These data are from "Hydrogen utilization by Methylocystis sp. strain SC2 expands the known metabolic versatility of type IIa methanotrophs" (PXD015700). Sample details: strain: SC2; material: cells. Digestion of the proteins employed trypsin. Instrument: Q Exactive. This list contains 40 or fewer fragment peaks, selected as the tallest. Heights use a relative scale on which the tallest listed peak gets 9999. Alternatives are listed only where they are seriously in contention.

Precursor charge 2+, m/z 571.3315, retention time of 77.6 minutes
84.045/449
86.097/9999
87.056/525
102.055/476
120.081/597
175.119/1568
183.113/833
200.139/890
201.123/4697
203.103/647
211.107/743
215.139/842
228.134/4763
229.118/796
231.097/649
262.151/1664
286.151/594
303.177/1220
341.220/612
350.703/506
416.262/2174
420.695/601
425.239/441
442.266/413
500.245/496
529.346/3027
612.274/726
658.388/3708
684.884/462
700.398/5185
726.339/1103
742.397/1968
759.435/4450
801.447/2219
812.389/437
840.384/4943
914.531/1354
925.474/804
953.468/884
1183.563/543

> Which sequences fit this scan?
LNITPLLDSR
Posterior probability: 0.99

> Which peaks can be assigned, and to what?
{"86.097": "imm(L/I)", "700.398": "y6", "228.134": "b2", "201.123": "internal-LD-CO", "801.447": "y7", "262.151": "y2", "175.119": "y1", "914.531": "y8", "200.139": "a2", "215.139": "internal-IT", "229.118": "internal-LD", "211.107": "b2-NH3", "341.220": "b3", "87.056": "imm(N)", "350.703": "y6^2", "425.239": "b4-NH3", "442.266": "b4"}

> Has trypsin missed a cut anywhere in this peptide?
The peptide contains none.

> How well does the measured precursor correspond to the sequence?
Theoretical m/z = 571.3324, thus error = -1.6 ppm.